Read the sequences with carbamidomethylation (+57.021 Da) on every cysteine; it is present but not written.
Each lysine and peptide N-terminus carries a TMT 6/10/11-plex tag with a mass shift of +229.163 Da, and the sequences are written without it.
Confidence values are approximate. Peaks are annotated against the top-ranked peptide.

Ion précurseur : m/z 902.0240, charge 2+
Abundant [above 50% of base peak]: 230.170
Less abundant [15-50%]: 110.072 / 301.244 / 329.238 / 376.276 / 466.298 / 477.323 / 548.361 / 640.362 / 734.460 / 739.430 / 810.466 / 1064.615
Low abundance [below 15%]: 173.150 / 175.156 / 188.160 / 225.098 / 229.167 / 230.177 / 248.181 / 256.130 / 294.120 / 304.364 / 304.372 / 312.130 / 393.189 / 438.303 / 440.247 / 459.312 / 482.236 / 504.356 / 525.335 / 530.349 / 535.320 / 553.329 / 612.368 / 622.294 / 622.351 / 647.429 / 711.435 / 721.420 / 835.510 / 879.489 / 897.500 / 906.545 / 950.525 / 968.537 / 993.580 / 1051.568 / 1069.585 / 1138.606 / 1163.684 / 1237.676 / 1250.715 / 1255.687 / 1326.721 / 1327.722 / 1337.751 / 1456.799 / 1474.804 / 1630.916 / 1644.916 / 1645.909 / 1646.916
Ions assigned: 110.072 is H immonium; 225.098 is int(HS); 230.170 is cleaved tag; 294.120 is int(HSS-H2O); 301.244 is a1; 312.130 is int(HSS); 329.238 is b1; 376.276 is y1; 438.303 is a2; 440.247 is b7-H2O^2; 459.312 is y2-H2O; 466.298 is b2; 477.323 is y2; 525.335 is a3; 530.349 is y3-H2O; 535.320 is b3-H2O; 548.361 is y3; 553.329 is b3; 612.368 is a4; 622.351 is b4-H2O; 640.362 is b4; 647.429 is y4; 711.435 is a5; 721.420 is b5-H2O; 734.460 is y5; 739.430 is b5; 810.466 is b6; 835.510 is y6; 879.489 is b7-H2O; 897.500 is b7; 906.545 is y7; 950.525 is b8-H2O; 968.537 is b8; 993.580 is y8; 1051.568 is b9-H2O; 1064.615 is y9; 1069.585 is b9; 1138.606 is b10-H2O; 1163.684 is y10; 1237.676 is b11-H2O; 1250.715 is y11; 1255.687 is b11; 1326.721 is b12; 1327.722 is b12 isotope; 1337.751 is y12; 1456.799 is y13-H2O; 1474.804 is y13
Likeliest peptide: VHSSVASATSVATK
Confidence: 0.99
Modifications: only the fixed ones
Elemental formula: C72[13C]8H137N19[15N]2O25
Mass error: +1.7 ppm
Share of listed intensity explained: 89%
From protein: Ornithine aminotransferase, mitochondrial (OAT, P04181)
Organism: Homo sapiens
Precursor neutral mass: 1802.033 Da
Peptide ends: one end was not made by the enzyme
Order not fixed by the main ion series: none

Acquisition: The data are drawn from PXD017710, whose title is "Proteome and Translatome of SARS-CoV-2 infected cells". The sample analysed here came from Homo sapiens. The proteins had been digested by trypsin. Fragment spectra were generated by HCD and measured on Q Exactive HF.